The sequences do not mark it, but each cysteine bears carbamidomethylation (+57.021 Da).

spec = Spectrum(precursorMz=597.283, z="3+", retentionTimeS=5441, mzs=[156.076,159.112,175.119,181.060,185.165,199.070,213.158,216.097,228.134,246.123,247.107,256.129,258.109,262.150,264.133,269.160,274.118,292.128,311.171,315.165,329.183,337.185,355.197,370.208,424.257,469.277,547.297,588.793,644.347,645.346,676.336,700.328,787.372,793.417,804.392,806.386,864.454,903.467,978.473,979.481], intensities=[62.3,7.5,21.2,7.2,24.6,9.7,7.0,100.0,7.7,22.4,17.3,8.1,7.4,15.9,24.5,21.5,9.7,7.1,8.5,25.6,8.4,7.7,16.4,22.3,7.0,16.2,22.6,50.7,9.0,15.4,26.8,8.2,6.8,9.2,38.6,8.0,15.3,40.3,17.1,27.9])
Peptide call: SQVFSTADDNQGAVTIH 90%
Modifications: none | Monoisotopic mass: 1788.8279 Da | Intensity explained: 35% | Cleavages seen: 6 of 16 | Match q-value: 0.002 | Protein's organism: Pseudomonas aeruginosa | Observed mass: 1788.827 Da
Fragment ions:
m/z 156.08: y1
m/z 199.07: b2-NH3
m/z 216.10: b2
m/z 228.13: internal-GAV
m/z 269.16: y2
m/z 315.17: b3
m/z 329.18: internal-GAVT
m/z 370.21: y3
m/z 469.28: y4

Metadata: The sample material stems from Pseudomonas aeruginosa PAO1. Recorded for this sample: material: cells; medium: M9 minimal medium; time: 16 h (mid-log phase). Protein cleavage by trypsin. Run on Q Exactive.